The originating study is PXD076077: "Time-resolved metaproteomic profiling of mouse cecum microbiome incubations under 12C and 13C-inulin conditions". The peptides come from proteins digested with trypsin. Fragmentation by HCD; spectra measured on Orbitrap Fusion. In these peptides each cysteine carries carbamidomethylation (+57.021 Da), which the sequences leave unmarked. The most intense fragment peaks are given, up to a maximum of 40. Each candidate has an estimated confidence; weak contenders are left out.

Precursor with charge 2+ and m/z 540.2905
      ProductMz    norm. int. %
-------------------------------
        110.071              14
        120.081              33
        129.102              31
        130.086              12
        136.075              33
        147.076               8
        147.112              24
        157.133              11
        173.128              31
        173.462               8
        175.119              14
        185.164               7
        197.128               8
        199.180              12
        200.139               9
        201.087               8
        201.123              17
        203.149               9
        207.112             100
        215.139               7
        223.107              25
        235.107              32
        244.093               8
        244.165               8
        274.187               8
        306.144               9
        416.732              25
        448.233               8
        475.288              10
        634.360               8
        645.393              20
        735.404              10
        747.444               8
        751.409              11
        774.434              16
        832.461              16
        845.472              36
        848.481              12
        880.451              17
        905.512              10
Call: SFAEGITGAVK (probable); SFAEKELQK (outside chance)
Chemical formula: C48H78N12O16; Error: +0.5 ppm; Measured neutral mass: 1078.566 Da; Order not fixed by the main ion series: S1-F2, G5-I6, T7-V10
Assignments for the leading candidate: 120.081 [F immonium], 129.102 [y1-H2O], 130.086 [y1-NH3], 147.112 [y1], 197.128 [IT-H2O internal], 201.087 [AE internal], 207.112 [a2], 215.139 [IT internal], 235.107 [b2], 306.144 [b3], 475.288 [y5], 645.393 [y7], 774.434 [y8], 845.472 [y9]